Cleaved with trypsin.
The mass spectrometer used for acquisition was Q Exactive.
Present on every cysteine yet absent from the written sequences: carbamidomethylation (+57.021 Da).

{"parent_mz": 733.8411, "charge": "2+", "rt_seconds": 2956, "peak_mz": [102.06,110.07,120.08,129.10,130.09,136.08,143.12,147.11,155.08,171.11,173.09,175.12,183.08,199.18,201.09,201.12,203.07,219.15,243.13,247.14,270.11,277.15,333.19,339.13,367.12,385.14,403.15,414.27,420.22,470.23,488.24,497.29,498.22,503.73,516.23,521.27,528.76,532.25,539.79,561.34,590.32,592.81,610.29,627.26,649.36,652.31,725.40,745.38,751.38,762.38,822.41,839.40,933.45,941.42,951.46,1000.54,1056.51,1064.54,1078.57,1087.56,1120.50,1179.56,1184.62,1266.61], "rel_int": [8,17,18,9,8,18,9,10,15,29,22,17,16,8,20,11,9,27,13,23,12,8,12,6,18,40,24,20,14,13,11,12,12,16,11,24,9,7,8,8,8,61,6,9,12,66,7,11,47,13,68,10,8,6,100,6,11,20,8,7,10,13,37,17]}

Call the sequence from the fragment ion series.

The precursor at m/z 733.8411 with charge 2+ has a neutral mass of 1465.668 Da.

y series, read from the C-terminus, beginning at water plus a proton (19.018):
y1 175.12: +156.10 = R
y3 333.19: +158.07 = a gap that fits A + S, or G + T (order open)
y4 420.22: +87.03 = S
y5 521.27: +101.05 = T
y6 652.31: +131.04 = M
y7 751.38: +99.07 = V
y8 822.41: +71.03 = A
y9 951.46: +129.05 = E
y10 1064.54: +113.08 = L/I
y11 1179.56: +115.02 = D
y12 1266.61: +87.05 = S
Spacing between the final y ion and MH+: 200.06 = a gap that fits A + E (order open)

b ions: N-terminus first, starting mass one proton (1.007):
b2 201.09: +200.08 = a gap that fits A + E (order open)
b4 403.15: +202.06 = a gap that fits A + M, or D + S (order open)
b5 516.23: +113.08 = L/I

The steps fix {200.08}SDLEAVMTS{158.07}R, where a mass stands for residues that they leave open. Mass does not tell L from I, so L stands for either.

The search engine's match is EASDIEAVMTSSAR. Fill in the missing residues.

EA weighs 200.080, for the gap of 200.08.
SA weighs 158.069, for the gap of 158.07.
Calculated mass 1465.672 Da; observed 1465.668 Da.

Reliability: 0.99
Matched peaks: a1 102.06 | AV-CO internal 143.12 | AV internal 171.11 | a2 173.09 | y1 175.12 | b2-H2O 183.08 | b2 201.09 | SD internal 203.07 | IE internal 243.13 | b3-H2O 270.11 | y3 333.19 | b4-H2O 385.14 | b4 403.15 | y4 420.22 | a5 488.24 | b5-H2O 498.22 | b5 516.23 | y5 521.27 | b6-H2O 627.26 | y6 652.31 | y7 751.38 | y8 822.41 | y9-H2O 933.45 | y9 951.46 | y10 1064.54 | y11 1179.56 | y12 1266.61